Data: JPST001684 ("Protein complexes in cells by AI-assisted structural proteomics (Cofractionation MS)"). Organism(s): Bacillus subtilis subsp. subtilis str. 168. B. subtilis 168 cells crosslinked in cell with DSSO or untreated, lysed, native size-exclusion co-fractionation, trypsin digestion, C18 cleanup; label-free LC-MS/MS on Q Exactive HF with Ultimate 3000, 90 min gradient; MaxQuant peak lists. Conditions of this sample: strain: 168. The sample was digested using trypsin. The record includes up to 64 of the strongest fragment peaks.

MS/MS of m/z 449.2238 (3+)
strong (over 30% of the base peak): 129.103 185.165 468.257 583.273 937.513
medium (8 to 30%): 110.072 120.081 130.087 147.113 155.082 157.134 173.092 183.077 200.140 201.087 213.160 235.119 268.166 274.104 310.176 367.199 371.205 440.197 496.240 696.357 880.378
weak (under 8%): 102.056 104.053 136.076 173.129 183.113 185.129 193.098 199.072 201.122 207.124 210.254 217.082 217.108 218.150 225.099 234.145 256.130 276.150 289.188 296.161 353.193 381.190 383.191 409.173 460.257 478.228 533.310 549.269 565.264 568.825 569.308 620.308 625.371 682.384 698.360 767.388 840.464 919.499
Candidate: HKSPEFAMEAAK (confidence 90%)
Mods: none
Elemental formula: C59H92N16O18S
Precursor mass error: -0.0 ppm
Explained intensity: 29%
Backbone bonds with an ion: 6 of 11
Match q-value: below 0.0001
Taxon: Bacillus subtilis
Neutral mass: 1344.650 Da
Order not shown by the fragments: H1-S3, P4-F6, M8-E9
Interpreted peaks: 129.103 = y1-H2O, 147.113 = y1, 200.140 = y2-H2O, 120.081 = immonium F, 110.072 = immonium H, 130.087 = y1-NH3, 440.197 = y8-NH3^2, 549.269 = y5, 620.308 = y6, 102.056 = immonium E, 353.193 = b3, 201.122 = y2-NH3, 218.150 = y2, 289.188 = y3, 104.053 = immonium M